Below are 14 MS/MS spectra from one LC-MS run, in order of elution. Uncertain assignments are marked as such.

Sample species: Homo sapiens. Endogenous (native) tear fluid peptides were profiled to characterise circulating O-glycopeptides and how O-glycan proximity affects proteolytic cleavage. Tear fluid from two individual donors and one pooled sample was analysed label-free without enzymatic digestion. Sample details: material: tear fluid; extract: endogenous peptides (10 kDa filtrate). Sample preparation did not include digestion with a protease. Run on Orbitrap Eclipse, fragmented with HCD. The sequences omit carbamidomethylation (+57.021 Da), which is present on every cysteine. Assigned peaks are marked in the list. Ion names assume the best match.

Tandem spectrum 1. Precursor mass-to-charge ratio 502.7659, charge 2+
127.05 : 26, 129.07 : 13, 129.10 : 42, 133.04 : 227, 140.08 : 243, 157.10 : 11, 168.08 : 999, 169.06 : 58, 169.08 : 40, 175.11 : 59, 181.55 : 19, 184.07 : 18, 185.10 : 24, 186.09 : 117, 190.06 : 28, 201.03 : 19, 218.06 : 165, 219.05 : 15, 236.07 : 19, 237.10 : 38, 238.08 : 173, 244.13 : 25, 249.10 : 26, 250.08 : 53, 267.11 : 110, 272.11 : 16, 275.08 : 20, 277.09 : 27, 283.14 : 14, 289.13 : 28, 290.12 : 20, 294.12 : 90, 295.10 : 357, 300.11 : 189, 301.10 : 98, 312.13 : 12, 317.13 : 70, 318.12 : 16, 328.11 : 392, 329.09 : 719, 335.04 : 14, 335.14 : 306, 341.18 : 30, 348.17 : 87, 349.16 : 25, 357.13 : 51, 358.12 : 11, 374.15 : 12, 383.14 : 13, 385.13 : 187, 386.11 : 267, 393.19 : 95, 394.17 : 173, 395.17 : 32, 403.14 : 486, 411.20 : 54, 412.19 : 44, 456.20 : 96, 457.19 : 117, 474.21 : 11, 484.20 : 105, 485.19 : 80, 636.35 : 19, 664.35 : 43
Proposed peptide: not identified

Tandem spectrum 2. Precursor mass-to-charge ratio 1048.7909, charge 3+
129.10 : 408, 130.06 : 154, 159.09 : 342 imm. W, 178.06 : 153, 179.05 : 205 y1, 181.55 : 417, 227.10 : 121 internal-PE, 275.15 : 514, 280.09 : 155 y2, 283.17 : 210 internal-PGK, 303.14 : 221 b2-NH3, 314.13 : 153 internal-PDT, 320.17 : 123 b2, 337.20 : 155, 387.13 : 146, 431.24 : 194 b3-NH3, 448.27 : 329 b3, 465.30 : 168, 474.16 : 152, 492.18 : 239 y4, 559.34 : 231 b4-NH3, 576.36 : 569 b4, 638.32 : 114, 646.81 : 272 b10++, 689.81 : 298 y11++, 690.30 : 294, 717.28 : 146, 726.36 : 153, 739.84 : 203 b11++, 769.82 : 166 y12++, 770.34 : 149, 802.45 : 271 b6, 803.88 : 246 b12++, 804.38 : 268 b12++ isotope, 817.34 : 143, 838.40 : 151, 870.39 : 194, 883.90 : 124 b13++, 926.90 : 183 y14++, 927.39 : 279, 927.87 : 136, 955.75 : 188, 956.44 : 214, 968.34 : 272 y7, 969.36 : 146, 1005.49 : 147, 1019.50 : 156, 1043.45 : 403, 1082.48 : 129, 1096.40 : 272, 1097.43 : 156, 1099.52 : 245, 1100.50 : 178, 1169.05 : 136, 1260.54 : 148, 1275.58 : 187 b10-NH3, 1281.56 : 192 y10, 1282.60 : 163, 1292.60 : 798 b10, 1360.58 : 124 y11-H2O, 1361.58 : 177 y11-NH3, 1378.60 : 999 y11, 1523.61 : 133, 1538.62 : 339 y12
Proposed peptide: RYKKPECQSDWQCPGKKRCCPDTC (0.99)
Modifications: only the fixed ones
Elemental formula: C128H202N42O41S5
Bonds covered: 13 of 23
From protein: Antileukoproteinase (SLPI, P03973)
Taxon: Homo sapiens
Order not shown by the fragments: R1-Y2, P5-E6, C7-D10, G15-K17, R18-C20, P21-D22

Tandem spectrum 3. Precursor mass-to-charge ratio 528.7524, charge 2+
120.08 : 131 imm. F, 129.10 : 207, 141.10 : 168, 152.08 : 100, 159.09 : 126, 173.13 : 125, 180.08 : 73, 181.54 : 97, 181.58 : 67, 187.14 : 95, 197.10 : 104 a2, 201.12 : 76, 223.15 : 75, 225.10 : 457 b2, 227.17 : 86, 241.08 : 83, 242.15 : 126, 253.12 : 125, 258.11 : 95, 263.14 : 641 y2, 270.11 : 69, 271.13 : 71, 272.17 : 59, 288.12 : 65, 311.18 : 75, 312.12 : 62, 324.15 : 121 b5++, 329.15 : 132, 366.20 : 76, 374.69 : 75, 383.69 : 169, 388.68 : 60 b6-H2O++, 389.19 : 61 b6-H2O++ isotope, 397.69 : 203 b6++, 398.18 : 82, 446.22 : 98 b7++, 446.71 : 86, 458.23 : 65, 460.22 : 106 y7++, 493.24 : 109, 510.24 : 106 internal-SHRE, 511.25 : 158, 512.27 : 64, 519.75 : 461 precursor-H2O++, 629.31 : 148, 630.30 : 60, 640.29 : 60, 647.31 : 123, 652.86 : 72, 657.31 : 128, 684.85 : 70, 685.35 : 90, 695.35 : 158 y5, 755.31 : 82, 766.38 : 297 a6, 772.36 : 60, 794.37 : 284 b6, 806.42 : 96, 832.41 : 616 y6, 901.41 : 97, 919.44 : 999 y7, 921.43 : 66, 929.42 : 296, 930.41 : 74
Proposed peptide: HSHREFPF (0.90)
Modifications: none
Elemental formula: C49H65N15O12
Bonds covered: 6 of 7
From protein: Histatin-1 (HTN1, P15515)
Taxon: Homo sapiens
Order not shown by the fragments: R4-E5

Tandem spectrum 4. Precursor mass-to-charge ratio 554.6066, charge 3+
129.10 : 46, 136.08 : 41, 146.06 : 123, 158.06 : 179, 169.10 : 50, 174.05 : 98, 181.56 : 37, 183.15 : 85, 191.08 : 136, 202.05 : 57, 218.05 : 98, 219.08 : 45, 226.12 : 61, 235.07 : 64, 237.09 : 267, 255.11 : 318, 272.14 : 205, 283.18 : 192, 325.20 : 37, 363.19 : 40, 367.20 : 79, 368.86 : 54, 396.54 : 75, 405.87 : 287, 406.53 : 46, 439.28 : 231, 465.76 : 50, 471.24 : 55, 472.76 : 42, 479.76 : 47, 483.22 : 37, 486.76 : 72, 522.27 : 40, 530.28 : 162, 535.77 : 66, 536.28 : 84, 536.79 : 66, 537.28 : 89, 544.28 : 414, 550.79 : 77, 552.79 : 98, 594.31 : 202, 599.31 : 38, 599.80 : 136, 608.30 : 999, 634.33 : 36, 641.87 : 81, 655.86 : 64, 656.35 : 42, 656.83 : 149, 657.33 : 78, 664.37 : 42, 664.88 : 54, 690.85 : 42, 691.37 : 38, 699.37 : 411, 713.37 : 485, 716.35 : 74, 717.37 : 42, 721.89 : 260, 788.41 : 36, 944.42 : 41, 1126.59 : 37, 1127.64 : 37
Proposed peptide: no reliable match

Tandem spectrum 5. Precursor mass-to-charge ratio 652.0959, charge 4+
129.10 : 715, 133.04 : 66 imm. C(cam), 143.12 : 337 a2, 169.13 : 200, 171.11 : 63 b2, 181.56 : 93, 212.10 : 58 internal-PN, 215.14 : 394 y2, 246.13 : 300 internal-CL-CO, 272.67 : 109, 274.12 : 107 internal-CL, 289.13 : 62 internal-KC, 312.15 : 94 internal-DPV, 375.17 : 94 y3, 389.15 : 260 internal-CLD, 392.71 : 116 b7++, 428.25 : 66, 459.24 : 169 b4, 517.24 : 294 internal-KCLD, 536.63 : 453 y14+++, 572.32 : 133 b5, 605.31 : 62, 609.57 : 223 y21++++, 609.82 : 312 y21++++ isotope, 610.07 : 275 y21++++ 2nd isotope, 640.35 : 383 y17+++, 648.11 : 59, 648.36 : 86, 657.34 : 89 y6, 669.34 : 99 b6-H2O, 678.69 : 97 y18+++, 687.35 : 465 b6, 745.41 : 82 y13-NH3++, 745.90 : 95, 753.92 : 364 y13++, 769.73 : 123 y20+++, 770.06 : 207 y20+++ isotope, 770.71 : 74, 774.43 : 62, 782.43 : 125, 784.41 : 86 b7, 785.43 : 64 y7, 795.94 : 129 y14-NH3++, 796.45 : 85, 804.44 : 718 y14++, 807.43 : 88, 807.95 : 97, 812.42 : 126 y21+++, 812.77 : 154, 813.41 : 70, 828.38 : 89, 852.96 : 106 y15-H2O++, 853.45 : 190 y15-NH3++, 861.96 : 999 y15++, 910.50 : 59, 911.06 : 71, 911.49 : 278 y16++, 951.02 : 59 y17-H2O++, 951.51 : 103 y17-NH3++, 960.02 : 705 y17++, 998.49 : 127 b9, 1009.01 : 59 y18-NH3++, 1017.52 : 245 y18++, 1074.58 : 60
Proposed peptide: GIKCLDPVDTPNPTRRKPGKCPV (0.99)
Modifications: only the fixed ones
Elemental formula: C111H189N35O33S2
Bonds covered: 13 of 22
From protein: Antileukoproteinase (SLPI, P03973)
Taxon: Homo sapiens
Order not shown by the fragments: G1-I2, P11-R16, P18-K20, P22-V23

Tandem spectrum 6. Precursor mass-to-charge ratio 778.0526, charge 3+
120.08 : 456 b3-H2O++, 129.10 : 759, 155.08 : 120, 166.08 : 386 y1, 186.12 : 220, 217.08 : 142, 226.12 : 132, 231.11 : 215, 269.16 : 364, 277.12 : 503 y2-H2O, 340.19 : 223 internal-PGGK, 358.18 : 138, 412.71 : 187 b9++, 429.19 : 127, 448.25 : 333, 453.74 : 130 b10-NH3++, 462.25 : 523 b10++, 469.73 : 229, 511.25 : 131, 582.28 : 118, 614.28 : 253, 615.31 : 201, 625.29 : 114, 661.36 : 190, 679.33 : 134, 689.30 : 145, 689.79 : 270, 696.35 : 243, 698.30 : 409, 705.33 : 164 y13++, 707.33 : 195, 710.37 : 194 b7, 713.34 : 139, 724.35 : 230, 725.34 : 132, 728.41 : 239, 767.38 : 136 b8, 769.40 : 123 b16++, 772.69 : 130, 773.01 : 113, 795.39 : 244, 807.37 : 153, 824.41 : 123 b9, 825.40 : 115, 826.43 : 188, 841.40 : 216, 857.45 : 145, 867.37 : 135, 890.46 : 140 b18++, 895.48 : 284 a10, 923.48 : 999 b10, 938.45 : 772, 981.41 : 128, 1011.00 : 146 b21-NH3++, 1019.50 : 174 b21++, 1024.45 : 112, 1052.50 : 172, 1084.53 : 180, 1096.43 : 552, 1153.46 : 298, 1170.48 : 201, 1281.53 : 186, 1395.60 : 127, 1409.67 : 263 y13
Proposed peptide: KAGKGMHGGVPGGKQFIENGSEF (0.90)
Modifications: none
Elemental formula: C102H158N30O31S
Bonds covered: 8 of 22
From protein: Extracellular glycoprotein lacritin (LACRT, Q9GZZ8)
Taxon: Homo sapiens
Order not shown by the fragments: K1-H7, P11-F16, I17-E18, N19-S21

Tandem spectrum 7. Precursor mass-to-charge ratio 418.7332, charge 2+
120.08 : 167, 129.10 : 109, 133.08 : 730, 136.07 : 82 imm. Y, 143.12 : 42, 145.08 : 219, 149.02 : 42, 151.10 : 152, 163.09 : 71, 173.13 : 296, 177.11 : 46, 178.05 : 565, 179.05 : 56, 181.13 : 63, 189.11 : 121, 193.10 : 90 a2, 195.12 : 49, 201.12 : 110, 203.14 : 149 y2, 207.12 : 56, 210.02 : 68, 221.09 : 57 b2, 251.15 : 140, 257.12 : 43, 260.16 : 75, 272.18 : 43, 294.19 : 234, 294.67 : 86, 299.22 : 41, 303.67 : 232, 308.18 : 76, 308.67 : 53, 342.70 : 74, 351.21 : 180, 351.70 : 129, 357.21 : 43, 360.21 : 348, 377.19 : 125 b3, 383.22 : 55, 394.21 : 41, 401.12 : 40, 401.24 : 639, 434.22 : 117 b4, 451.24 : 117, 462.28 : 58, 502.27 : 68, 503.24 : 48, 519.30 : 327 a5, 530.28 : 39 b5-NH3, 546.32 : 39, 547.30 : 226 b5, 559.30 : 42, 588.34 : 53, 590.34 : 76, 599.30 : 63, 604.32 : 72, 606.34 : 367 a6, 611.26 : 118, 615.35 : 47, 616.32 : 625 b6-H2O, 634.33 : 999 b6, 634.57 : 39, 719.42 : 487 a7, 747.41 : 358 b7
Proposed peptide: GYRGISLA (0.95)
Modifications: none
Elemental formula: C37H61N11O11
Bonds covered: 6 of 7
From protein: Lysozyme C (LYZ, P61626)
Taxon: Homo sapiens
Order not shown by the fragments: G1-Y2

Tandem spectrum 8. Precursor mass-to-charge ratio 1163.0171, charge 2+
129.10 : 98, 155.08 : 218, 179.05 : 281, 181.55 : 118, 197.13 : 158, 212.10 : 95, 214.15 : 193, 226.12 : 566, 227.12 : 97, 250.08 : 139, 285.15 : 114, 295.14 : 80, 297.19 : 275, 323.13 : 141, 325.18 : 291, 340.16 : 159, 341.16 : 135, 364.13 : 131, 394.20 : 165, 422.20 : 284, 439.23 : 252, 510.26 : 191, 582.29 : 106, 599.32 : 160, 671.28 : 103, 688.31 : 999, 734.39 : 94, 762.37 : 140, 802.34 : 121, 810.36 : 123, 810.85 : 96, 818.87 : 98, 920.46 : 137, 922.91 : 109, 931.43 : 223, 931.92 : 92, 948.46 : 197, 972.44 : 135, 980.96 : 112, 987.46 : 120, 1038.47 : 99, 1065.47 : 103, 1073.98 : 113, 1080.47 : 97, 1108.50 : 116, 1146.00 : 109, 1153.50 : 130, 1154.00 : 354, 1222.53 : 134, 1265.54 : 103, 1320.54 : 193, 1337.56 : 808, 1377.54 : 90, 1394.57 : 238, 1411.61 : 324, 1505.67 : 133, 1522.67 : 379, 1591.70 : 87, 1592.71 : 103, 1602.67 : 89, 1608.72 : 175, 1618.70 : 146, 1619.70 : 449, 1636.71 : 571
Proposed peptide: no confident match

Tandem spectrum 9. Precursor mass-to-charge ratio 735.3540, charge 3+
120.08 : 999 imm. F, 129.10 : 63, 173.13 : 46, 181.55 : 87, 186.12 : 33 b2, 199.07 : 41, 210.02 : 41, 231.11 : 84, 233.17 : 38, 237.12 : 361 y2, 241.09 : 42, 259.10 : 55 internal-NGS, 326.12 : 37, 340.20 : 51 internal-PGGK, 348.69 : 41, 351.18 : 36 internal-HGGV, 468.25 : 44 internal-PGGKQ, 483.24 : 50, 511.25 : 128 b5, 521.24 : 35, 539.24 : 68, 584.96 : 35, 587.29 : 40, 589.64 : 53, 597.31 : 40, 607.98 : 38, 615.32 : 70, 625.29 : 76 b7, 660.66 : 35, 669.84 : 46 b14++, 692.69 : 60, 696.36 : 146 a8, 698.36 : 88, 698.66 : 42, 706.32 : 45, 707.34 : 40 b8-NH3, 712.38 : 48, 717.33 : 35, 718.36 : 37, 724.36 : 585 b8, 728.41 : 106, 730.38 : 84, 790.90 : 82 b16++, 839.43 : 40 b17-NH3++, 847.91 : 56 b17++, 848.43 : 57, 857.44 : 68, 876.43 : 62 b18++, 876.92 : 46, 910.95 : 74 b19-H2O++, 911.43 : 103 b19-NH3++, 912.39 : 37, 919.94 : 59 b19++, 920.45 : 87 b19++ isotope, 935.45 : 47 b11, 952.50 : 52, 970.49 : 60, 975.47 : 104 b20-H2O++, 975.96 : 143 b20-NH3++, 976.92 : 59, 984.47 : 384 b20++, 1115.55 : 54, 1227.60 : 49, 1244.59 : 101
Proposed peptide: GKGMHGGVPGGKQFIENGSEFA (0.99)
Modifications: none
Elemental formula: C96H146N28O30S
Bonds covered: 11 of 21
From protein: Extracellular glycoprotein lacritin (LACRT, Q9GZZ8)
Taxon: Homo sapiens
Order not shown by the fragments: G1-K2, G3-H5, P9-G11, K12-F14, I15-E16, F21-A22

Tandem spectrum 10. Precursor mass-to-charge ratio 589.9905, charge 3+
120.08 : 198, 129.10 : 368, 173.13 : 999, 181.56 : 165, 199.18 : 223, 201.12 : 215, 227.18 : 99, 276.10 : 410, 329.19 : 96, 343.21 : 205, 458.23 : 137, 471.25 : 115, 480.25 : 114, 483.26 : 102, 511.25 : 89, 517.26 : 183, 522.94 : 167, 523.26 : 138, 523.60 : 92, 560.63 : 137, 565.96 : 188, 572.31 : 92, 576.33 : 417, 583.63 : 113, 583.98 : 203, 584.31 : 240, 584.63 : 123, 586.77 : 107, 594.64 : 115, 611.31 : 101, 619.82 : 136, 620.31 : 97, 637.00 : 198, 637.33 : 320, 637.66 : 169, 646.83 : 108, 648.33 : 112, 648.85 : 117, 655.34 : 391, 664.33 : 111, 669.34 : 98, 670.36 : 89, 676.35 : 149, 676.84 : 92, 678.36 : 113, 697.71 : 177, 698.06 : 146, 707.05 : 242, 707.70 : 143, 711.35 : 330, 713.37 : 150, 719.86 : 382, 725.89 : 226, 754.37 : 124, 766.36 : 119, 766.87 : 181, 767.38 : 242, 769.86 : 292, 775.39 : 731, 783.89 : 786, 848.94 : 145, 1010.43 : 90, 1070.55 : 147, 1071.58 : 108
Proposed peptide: no peptide assigned

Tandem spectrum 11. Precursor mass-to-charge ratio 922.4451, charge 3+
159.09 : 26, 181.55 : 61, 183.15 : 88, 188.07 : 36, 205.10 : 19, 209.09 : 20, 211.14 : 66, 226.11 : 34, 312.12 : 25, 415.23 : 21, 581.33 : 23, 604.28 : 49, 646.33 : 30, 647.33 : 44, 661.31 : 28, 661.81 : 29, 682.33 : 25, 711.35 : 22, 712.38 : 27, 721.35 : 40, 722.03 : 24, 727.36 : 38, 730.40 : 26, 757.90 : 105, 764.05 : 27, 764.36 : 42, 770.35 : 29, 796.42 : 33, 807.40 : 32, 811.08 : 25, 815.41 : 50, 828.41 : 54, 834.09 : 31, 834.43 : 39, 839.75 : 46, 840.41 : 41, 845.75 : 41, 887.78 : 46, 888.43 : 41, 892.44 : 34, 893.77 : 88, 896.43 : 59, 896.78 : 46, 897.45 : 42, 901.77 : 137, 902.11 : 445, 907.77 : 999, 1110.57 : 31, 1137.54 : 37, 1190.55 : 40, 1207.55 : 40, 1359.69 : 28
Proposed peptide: unknown

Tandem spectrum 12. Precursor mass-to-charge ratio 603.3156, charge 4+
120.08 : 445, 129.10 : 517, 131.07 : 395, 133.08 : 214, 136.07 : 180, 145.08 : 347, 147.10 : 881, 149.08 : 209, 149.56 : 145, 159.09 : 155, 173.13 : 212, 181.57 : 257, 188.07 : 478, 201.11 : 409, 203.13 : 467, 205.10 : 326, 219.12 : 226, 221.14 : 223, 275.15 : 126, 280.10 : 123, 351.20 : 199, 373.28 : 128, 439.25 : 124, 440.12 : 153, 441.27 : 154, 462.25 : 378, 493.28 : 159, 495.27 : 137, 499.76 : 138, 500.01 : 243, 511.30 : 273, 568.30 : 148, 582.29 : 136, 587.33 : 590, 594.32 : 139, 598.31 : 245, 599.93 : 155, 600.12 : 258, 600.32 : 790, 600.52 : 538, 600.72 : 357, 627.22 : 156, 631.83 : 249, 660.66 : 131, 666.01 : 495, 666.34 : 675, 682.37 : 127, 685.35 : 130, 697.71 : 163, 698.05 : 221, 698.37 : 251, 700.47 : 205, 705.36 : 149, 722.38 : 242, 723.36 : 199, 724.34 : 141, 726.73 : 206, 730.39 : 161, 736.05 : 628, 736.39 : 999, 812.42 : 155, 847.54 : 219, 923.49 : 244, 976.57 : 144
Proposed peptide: no confident match

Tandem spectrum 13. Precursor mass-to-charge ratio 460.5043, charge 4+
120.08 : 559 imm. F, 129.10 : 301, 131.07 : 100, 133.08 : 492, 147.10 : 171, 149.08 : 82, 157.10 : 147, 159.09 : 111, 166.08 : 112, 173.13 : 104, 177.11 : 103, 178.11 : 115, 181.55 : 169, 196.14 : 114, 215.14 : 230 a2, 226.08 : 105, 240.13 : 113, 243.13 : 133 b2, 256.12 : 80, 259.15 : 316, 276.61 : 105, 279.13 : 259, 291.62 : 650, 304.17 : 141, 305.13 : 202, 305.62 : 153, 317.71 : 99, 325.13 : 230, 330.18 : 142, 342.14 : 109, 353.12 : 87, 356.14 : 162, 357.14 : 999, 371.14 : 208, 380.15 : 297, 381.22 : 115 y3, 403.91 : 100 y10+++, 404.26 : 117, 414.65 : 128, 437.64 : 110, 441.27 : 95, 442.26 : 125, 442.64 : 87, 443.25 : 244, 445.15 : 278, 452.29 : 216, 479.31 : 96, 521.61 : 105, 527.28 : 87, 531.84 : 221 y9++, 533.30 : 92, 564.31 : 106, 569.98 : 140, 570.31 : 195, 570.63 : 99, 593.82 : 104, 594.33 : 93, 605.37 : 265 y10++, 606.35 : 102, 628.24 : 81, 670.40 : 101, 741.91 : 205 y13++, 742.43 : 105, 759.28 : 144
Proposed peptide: IENGSEFAQKLLKKFS (0.90)
Modifications: none
Elemental formula: C84H135N21O25
Bonds covered: 5 of 15
From protein: Extracellular glycoprotein lacritin (LACRT, Q9GZZ8)
Taxon: Homo sapiens
Order not shown by the fragments: I1-E2, G4-E6, A8-K13, K14-S16

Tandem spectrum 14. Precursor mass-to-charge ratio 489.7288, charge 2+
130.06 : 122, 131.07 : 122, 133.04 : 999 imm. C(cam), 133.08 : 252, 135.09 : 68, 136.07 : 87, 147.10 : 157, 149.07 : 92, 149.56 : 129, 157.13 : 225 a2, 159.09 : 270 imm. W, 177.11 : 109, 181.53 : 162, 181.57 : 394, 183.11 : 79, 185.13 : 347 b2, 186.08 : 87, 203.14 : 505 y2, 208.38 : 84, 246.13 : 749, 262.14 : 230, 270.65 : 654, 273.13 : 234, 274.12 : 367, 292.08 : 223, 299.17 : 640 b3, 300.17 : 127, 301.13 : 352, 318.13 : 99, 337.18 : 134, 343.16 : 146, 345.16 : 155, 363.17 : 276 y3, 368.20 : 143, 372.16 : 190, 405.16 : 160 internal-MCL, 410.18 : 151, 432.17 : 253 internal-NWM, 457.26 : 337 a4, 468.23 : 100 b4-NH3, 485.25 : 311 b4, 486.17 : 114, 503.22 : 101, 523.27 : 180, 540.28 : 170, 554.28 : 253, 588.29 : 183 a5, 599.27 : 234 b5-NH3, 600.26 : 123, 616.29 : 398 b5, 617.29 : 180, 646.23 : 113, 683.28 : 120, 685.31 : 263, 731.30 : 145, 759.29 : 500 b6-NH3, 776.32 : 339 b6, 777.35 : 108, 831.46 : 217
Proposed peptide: LANWMCLA (0.80)